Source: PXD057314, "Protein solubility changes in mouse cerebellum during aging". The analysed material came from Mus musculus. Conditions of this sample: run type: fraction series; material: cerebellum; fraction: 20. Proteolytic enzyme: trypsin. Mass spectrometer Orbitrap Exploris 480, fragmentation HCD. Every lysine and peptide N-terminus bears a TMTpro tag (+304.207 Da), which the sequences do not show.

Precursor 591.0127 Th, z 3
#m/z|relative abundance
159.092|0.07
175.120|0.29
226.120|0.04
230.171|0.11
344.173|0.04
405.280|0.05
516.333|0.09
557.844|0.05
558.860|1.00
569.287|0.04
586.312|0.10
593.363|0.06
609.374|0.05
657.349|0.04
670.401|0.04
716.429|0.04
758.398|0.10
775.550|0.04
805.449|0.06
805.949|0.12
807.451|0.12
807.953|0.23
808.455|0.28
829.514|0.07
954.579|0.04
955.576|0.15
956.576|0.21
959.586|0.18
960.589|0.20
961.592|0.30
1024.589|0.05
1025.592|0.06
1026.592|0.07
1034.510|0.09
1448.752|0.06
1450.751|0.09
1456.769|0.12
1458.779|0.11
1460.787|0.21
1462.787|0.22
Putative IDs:
  KFETAPGAWR - 99%
Mods: only the fixed ones; Formula: C70[13C]14H129N17[15N]4O20; Precursor mass error: +5.0 ppm; Matched intensity: 18%; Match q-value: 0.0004; Species: Mus musculus; Stretches of unproven order: F2-E3, P6-G7, A8-W9
Peak labels: immonium W = 159.092; y(1) = 175.120; y(2)-NH3 = 344.173; b(4)++ = 557.844; y(5)-NH3 = 569.287; y(5) = 586.312; b(5)++ = 593.363; y(6) = 657.349; b(7)++ = 670.401; y(7) = 758.398; y(9) = 1034.510